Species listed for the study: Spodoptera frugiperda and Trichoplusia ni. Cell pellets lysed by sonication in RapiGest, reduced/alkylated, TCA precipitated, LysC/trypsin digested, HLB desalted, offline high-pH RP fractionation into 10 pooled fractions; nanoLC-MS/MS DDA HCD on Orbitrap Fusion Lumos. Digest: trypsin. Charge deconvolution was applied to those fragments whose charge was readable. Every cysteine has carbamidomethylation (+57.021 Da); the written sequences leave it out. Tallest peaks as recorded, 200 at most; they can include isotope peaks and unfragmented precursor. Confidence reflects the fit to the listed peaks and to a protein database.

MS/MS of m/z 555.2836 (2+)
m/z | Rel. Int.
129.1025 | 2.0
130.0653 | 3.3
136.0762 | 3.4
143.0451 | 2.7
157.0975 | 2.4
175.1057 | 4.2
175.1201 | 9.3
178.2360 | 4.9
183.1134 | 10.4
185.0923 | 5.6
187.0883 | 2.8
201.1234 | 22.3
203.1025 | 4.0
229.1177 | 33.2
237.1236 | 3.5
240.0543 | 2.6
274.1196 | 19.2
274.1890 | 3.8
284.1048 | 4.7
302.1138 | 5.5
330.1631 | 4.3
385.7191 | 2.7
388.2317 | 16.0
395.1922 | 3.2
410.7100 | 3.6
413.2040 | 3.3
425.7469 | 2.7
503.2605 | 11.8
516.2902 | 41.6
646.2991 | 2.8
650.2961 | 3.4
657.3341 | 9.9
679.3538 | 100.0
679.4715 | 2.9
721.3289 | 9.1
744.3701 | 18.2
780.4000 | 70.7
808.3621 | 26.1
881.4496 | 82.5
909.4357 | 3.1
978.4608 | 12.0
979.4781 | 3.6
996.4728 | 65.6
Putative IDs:
1. LDTTYQNVR, probability 99%
Modifications: none
Bond coverage: 8 of 8
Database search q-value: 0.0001
From protein: RING-type E3 ubiquitin transferase (LOC113508705, A0A7E5X502)
Position in protein: 379-387
Organism: Trichoplusia ni
Residues the ladder does not order: none
Peaks accounted for: 175.1201 (y1+), 274.1890 (y2+), 388.2317 (y3+), 516.2902 (y4+), 679.3538 (y5+), 780.4000 (y6+), 881.4496 (y7+), 996.4728 (y8+), 229.1177 (b2+), 330.1631 (b3+), 978.4608 (y8-H2O+), 413.2040 (b4-H2O+), 201.1234 (a2+), 185.0923 (int TT-H2O), 203.1025 (int TT), 136.0762 (Y immonium)